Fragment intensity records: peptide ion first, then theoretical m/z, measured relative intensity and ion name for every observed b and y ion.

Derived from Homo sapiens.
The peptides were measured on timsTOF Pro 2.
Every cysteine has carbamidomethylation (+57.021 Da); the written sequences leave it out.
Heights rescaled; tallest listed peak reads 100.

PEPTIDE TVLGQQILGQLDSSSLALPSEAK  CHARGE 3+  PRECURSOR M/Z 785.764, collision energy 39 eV
314.2074 52 b3+
371.2289 43 b4+
499.2875 16 b5+
531.2773 64 y5+
627.3461 41 b6+
644.3614 35 y6+
715.3985 36 y7+
740.4301 47 b7+
808.4305 55 y16++
828.4825 40 y8+
853.5142 100 b8+
910.5356 14 b9+
915.5146 40 y9+
929.0018 51 y18++
1002.5466 45 y10+
1021.5419 22 y20++
1038.5942 52 b10+
1078.0839 35 y21++
1089.5786 35 y11+
1127.6180 5 y22++
1151.6783 33 b11+
1204.6056 92 y12+
1317.6896 47 y13+
1502.7697 16 y15+

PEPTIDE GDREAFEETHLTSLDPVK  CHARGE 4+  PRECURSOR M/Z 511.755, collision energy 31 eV
329.1568 88 b3+
343.2340 100 y3+
458.1994 50 b4+
529.2365 53 b5+
571.3450 81 y5+
620.3326 83 y11++
759.4247 89 y7+
793.8759 64 b14++
872.5088 50 y8+
934.3901 51 b8+

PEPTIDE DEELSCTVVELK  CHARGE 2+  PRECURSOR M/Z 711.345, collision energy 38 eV
245.0768 48 b2+
374.1194 34 b3+
389.2395 60 y3+
487.2035 26 b4+
488.3079 48 y4+
574.2355 37 b5+
587.3763 88 y5+
688.4240 37 y6+
835.3138 45 b7+
848.4546 44 y7+
935.4866 100 y8+
1048.5707 23 y9+
1162.4933 6 b10+
1177.6133 31 y10+

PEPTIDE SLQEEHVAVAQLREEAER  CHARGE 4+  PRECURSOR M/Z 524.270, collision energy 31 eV
317.1456 47 y5++
375.1987 27 y3+
412.2009 4 b7++
451.7382 39 y7++
504.2412 20 y4+
515.7675 33 y8++
551.2860 49 y9++
600.8202 45 y10++
633.2839 34 y5+
636.3387 100 y11++
685.8730 49 y12++
754.4024 34 y13++
883.4450 30 y15++
894.4316 34 b8+

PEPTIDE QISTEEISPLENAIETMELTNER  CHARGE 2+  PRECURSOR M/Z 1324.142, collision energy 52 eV
632.3362 55 y5+
761.3788 60 y6+
801.3989 100 b7+
888.4309 44 b8+
1227.6104 41 b11+

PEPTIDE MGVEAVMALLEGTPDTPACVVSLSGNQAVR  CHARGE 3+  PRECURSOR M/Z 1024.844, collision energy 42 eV
274.1874 33 y2+
345.2245 35 y3+
417.1802 36 b4+
488.2173 22 b5+
587.2858 34 b6+
587.3260 23 y5+
644.3475 87 y6+
645.3351 22 y12++
718.3262 14 b7+
729.3801 29 y14++
731.3795 85 y7+
789.3633 61 b8+
844.4636 21 y8+
885.9438 30 y17++
902.4474 66 b9+
931.4955 100 y9+
964.9784 19 y19++
1015.5315 21 b10+
1029.4996 43 y20++
1030.5640 37 y10+
1086.0417 8 y21++
1129.6324 17 y11+
1142.5837 44 y22++
1144.5741 34 b11+
1178.1023 36 y23++
1201.5956 27 b12+
1289.6631 37 y12+
1302.6432 15 b13+
1442.7308 19 y28++
1457.7529 10 y14+
1514.7229 12 b15+
1615.7706 22 b16+

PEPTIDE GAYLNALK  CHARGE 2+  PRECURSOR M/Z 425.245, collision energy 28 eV
331.2340 100 y3+
405.2133 44 b4+
445.2769 81 y4+
558.3610 75 y5+
590.2933 64 b6+

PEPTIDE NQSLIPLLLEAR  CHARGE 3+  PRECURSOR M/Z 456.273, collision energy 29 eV
243.1088 68 b2+
246.1561 54 y2+
330.1408 48 b3+
443.2249 43 b4+
488.2827 54 y4+
556.3090 60 b5+
601.3668 100 y5+
653.3617 29 b6+
714.4509 54 y6+
811.5036 30 y7+

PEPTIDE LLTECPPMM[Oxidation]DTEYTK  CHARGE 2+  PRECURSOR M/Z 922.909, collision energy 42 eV
328.2231 81 b3+
411.2238 72 y3+
617.2963 60 b5+
714.3491 22 b6+
756.3410 64 y6+
1131.4697 76 y9+
1228.5225 68 y10+
1434.5950 100 b12+
1517.5957 73 y12+
1698.7059 8 b14+

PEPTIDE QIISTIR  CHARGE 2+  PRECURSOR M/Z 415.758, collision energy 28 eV
288.2030 22 y2+
389.2507 42 y3+
476.2827 70 y4+
589.3668 100 y5+
656.3978 20 b6+
702.4509 54 y6+

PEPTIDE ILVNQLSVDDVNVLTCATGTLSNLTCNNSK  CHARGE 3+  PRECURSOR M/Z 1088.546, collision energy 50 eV
227.1754 48 b2+
326.2438 42 b3+
440.2867 34 b4+
462.2307 70 y4+
568.3453 67 b5+
622.2614 43 y5+
626.3035 47 y11++
654.8143 45 y12++
681.4294 47 b6+
705.3381 40 y13++
723.3090 100 y6+
768.4614 97 b7+
820.8720 39 y15++
836.3931 29 y7+
867.5298 77 b8+
871.3958 30 y16++
950.4360 37 y8+
982.5568 13 b9+
1037.4680 48 y9+
1097.5837 9 b10+
1141.5413 34 y21++
1150.5521 46 y10+
1196.6521 33 b11+
1251.5997 26 y11+
1292.1049 37 y24++
1308.6212 33 y12+
1310.6951 37 b12+
1409.6689 19 y13+
1409.7634 4 b13+
1412.6763 30 y26++
1480.7061 25 y14+
1522.8475 18 b14+
1640.7367 22 y15+

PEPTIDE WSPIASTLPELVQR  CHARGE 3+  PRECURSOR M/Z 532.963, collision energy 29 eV
371.2163 33 y6++
402.2459 32 y3+
484.2554 9 b4+
515.3300 100 y4+
555.2925 30 b5+
642.3246 13 b6+
644.3726 30 y5+
662.3852 28 y12++
741.4254 61 y6+
743.3723 26 b7+
854.5094 26 y7+
856.4564 21 b8+
1042.5891 29 y9+